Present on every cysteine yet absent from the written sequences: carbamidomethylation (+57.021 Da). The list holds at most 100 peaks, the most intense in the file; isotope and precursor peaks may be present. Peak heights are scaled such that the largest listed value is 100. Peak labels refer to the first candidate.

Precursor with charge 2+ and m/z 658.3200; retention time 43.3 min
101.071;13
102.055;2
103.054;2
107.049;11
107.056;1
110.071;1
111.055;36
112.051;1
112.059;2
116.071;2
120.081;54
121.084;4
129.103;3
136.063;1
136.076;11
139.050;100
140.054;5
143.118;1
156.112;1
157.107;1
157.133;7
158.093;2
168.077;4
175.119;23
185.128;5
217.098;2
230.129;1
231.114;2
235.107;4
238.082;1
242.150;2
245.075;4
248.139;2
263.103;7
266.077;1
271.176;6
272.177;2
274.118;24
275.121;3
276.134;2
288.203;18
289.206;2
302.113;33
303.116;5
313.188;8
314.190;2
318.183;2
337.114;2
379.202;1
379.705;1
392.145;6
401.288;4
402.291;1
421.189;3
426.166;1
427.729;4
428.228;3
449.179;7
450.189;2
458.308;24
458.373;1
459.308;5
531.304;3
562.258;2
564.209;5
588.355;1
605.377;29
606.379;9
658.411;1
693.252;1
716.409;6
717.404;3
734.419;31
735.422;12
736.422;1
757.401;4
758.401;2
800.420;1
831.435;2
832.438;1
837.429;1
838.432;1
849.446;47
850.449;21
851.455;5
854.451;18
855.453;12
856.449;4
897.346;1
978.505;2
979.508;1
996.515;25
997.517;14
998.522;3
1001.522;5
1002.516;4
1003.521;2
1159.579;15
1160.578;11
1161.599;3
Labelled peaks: 175.119 y1 +R, 288.203 y2 +I, 401.288 y3 +I, 458.308 y4 +G, 605.377 y5 +F, 734.419 y6 +E, 849.446 y7 +D, 996.515 y8 +F, 1159.579 y9 +Y, 157.107 y1-H2O, 158.093 y1-NH3, 271.176 y2-NH3, 588.355 y5-NH3, 716.409 y6-H2O, 831.435 y7-H2O, 978.505 y8-H2O, 139.050 b2-H2O, 302.113 b3-H2O, 449.179 b4-H2O, 564.209 b5-H2O, 693.252 b6-H2O, 897.346 b8-H2O, 235.107 internal FD-CO, 245.075 internal DE, 263.103 internal FD, 318.183 internal FGI, 392.145 internal FDE, 426.166 internal YFD, 102.055 E immonium, 120.081 F immonium, 136.076 Y immonium, 121.084 F immonium isotope, 140.054 b2-H2O isotope, 272.177 y2-NH3 isotope, 289.206 y2 isotope, 303.116 b3-H2O isotope, 402.291 y3 isotope, 459.308 y4 isotope, 606.379 y5 isotope, 735.422 y6 isotope, 736.422 y6 2nd isotope, 832.438 y7-H2O isotope, 850.449 y7 isotope, 851.455 y7 2nd isotope, 979.508 y8-H2O isotope, 997.517 y8 isotope, 998.522 y8 2nd isotope, 1160.578 y9 isotope
ID: (ac)-GGYFDEFGIIR, 99%
Mods: acetylation on the N-terminus
Theoretical neutral mass: 1314.6245 Da
From protein: Glucose-6-phosphate 1-dehydrogenase (G6PD, P11413)
Location: 247-257
Species: Homo sapiens
Neutral mass: 1314.625 Da
Residues the ladder does not order: G1-G2
Likely co-fragmented peptide: ALQFPPEGWLR (2+), giving 185.128 b2, 313.188 b3, 531.304 y4, 757.401 y6, 854.451 y7, 1001.522 y8

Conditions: The sample material stems from Homo sapiens. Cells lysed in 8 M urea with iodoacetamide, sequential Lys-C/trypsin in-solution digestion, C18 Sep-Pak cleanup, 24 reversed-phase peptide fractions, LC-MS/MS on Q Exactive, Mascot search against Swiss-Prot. Sample details: run type: fraction series; strain: MHCC97H; material: cells; health: hepatocellular carcinoma; method: Q Exactive, data-dependent LC-MS/MS. Method used for fragmentation: HCD.